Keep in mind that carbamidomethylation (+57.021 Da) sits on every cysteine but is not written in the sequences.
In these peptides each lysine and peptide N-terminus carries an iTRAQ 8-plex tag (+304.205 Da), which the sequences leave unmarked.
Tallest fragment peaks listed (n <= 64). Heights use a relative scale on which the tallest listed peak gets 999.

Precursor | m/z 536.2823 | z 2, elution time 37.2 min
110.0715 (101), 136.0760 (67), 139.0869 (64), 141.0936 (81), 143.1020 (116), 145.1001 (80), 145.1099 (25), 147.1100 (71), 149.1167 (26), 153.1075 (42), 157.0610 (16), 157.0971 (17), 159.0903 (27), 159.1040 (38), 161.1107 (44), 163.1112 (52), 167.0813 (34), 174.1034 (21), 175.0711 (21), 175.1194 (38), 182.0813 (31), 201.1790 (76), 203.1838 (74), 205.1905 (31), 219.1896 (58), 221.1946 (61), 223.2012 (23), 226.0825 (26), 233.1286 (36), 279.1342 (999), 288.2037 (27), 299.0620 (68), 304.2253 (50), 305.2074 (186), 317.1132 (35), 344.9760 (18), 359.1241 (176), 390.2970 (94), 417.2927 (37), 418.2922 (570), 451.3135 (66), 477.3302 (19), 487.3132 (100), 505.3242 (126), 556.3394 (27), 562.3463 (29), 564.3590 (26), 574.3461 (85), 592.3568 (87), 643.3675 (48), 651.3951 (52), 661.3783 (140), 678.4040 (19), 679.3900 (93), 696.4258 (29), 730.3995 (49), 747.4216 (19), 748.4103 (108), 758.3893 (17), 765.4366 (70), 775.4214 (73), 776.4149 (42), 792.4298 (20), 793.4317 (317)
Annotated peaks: 182.0813 is y1; 279.1342 is y2; 418.2922 is b1; 505.3242 is b2; 592.3568 is b3; 679.3900 is b4; 793.4317 is b5; 487.3132 is b2-H2O; 574.3461 is b3-H2O; 661.3783 is b4-H2O; 775.4214 is b5-H2O; 776.4149 is b5-NH3; 390.2970 is a1; 477.3302 is a2; 564.3590 is a3; 651.3951 is a4; 765.4366 is a5; 157.0610 is internal-SS-H2O; 175.0711 is internal-SS; 136.0760 is imm(Y)
Proposed sequence: ISSSNPY
Confidence in the match: 0.98
Other candidates: none
Molecular formula: C40[13C]7H74N11[15N]O16; Monoisotopic mass: 1070.5551 Da; Precursor mass error: -4.7 ppm; Share of listed intensity explained: 57%; Cleavages seen: 6 of 6; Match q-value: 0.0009; Protein: Actinin alpha 2 (ACTN2, A0A8D1QD64); Protein positions: 593-599; Protein's organism: Sus scrofa; Stretches of unproven order: none

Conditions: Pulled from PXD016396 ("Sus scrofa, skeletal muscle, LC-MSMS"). In terms of species, the sample is from Sus scrofa domesticus. Sample details: run type: fraction series; strain: Duroc x Landrace x Large White crossbred; material: longissimus dorsi skeletal muscle; multiplexed diets: control (1.31% lysine), lysine deficiency (0.83% lysine), lysine rescue, pooled reference; fraction: 10. Digestion of the proteins employed trypsin. Peptides were fragmented with HCD and the spectra were recorded on Orbitrap Fusion.